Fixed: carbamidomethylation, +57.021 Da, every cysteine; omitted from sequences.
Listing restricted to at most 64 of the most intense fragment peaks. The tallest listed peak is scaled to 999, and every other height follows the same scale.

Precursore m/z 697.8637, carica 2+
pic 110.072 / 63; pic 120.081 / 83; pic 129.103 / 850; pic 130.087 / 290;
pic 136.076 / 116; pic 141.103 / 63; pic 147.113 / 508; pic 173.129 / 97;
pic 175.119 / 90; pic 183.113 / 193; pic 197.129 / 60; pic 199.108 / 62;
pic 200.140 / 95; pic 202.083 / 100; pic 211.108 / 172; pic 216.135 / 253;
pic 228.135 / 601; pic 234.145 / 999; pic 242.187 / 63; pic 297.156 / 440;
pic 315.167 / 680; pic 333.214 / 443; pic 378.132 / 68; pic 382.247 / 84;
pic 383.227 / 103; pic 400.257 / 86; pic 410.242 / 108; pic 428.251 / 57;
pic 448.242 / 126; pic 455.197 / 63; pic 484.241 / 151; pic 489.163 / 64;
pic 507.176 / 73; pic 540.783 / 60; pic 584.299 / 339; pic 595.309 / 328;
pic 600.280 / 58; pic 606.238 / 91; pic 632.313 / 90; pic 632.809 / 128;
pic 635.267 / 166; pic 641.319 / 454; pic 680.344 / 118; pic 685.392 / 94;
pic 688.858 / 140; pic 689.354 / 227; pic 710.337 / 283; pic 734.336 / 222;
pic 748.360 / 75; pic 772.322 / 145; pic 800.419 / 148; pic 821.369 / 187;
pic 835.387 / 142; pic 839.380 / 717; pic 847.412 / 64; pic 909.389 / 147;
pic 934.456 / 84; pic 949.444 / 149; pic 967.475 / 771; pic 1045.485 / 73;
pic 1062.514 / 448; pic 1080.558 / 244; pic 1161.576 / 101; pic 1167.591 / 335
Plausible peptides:
1) LNSLKEDFDVSK [very high, 99%]
Molecular formula: C61H99N15O22 | Precursor error: +2.8 ppm | Matched intensity: 82% | Backbone bonds with an ion: 11 of 11 | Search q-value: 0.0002 | Species: Segatella baroniae | Neutral mass: 1393.713 Da | Order not fixed by the main ion series: none
Identified fragments:
  147.113 y1
  234.145 y2
  333.214 y3
  448.242 y4
  595.309 y5
  710.337 y6
  839.380 y7
  967.475 y8
  484.241 y8 2+
  1080.558 y9
  540.783 y9 2+
  1167.591 y10
  584.299 y10 2+
  641.319 y11 2+
  228.135 b2
  315.167 b3
  428.251 b4
  685.392 b6
  800.419 b7
  1062.514 b9
  1161.576 b10
  129.103 y1-H2O
  130.087 y1-NH3
  216.135 y2-H2O
  821.369 y7-H2O
  632.313 y11-H2O 2+
  632.809 y11-NH3 2+
  211.108 b2-NH3
  297.156 b3-H2O
  410.242 b4-H2O
  1045.485 b9-NH3
  200.140 a2
  400.257 a4
  688.858 p-H2O 2+
  689.354 p-NH3 2+
  202.083 NS internal
  242.187 LK internal
  378.132 DFD internal
  507.176 EDFD internal
  120.081 imm(F)

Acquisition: The sample was obtained from Segatella baroniae B14. Cleaved with trypsin. For these measurements the instrument was Q Exactive HF and fragmentation was done by HCD.